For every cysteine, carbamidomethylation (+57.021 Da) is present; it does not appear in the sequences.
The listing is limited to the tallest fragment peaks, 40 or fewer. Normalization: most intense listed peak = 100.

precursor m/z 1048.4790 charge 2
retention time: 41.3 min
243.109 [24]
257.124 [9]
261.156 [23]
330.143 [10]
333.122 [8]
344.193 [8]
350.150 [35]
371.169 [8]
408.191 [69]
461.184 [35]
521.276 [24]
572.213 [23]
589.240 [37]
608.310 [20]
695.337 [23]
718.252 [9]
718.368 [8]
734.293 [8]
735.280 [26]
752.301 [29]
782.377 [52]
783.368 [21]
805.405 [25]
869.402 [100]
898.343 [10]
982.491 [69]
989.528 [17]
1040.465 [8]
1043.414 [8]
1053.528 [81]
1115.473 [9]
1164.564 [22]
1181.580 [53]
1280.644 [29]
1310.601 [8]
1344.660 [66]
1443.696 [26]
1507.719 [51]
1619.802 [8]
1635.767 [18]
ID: MSNQQYYQALSSSSIM(ox)NK
ID confidence: 99%
Modified residues: oxidation on M16 | Monoisotopic mass: 2094.9350 Da | Matched intensity: 89% | Bond coverage: 14 of 17 | From protein: Tropomodulin-1 (TMOD1, P28289) | Protein positions: 141-158 | Order taken from the database: M1-N3, N17-K18
Annotated peaks:
m/z 243.109: internal NQ
m/z 257.124: internal QQ
m/z 261.156: y2
m/z 330.143: internal SNQ
m/z 333.122: b3
m/z 344.193: y3-64
m/z 371.169: internal NQQ
m/z 408.191: y3
m/z 461.184: b4
m/z 521.276: y4
m/z 572.213: b5-17
m/z 589.240: b5
m/z 608.310: y5
m/z 695.337: y6
m/z 718.368: y7-64
m/z 734.293: b6-18
m/z 735.280: b6-17
m/z 752.301: b6
m/z 782.377: y7
m/z 805.405: y8-64
m/z 869.402: y8
m/z 898.343: b7-17
m/z 982.491: y9
m/z 989.528: y10-64
m/z 1043.414: b8
m/z 1053.528: y10
m/z 1164.564: y11-17
m/z 1181.580: y11
m/z 1280.644: y12-64
m/z 1344.660: y12
m/z 1507.719: y13
m/z 1635.767: y14

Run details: The specimen is from Homo sapiens. Spectra were acquired by HCD fragmentation.